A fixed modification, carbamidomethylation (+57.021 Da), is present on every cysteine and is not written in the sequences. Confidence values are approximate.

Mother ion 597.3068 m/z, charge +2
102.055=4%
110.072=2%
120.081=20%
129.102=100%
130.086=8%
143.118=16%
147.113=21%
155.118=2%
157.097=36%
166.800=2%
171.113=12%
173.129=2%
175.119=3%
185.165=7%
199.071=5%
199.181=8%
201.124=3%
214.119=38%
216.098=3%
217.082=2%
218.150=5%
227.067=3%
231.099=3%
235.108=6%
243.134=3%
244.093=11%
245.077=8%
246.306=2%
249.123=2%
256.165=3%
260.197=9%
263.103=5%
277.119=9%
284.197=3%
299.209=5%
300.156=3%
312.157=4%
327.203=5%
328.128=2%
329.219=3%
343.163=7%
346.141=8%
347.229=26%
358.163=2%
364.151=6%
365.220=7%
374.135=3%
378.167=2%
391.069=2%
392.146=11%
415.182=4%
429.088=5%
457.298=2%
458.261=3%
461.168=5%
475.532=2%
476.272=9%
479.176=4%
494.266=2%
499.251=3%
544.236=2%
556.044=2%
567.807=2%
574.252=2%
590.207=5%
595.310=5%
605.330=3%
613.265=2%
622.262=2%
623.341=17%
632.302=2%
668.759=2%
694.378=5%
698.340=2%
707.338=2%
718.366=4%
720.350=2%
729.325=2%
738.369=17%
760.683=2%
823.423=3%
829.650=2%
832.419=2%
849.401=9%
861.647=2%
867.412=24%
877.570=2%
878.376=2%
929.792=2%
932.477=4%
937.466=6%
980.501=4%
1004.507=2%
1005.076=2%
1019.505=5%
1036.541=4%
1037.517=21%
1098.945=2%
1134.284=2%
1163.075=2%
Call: [Carbamyl]-LGLEDFESLK (99%)
Modifications: carbamylation on the N-terminus
Formula: C53H84N12O19
Theoretical neutral mass: 1192.5976 Da
Precursor mass error: +1.2 ppm
Backbone bonds with an ion: 9 of 9
From protein: Serine/threonine-protein kinase 38 (STK38, Q15208)
Peak assignments:
- a1+, 129.102
- b2+, 214.119
- b1+, 157.097
- y3+, 347.229
- y7+, 867.412
- y9+, 1037.517
- y1+, 147.113
- immonium F, 120.081
- y5+, 623.341
- y6+, 738.369
- internal-GL-CO, 143.118
- internal-GL, 171.113
- internal-EDF, 392.146
- y7-H2O+, 849.401
- y2+, 260.197
- internal-FE, 277.119
- y4+, 476.272
- y1-NH3+, 130.086
- internal-ED, 245.077
- internal-FES-H2O, 346.141
- internal-DF-CO, 235.108
- internal-FES, 364.151
- internal-ES-H2O, 199.071
- internal-DF, 263.103
- a3+, 299.209
- b3+, 327.203
- y9-H2O+, 1019.505
- immonium E, 102.055
- internal-GLED, 415.182
- y8+, 980.501
- internal-DFES, 479.176
- y4-H2O+, 458.261
- internal-EDF-H2O, 374.135
- internal-LE, 243.134
- y3-H2O+, 329.219
- internal-ED-H2O, 227.067
- internal-SL, 201.124
- internal-GLE, 300.156
- y5-H2O+, 605.330
- internal-LED, 358.163
- internal-SL-CO, 173.129
- internal-ES, 217.082
- internal-FE-CO, 249.123

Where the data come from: The sample was sourced from Homo sapiens. Conditions of this sample: clinical group: histologically normal; time: adult; material: CD4+ T cells; extract: basic reversed-phase peptide fractionation; method: basic reversed-phase fractionation, LTQ Orbitrap Velos; fraction: 05. Proteolysis: trypsin. Fragmented by HCD.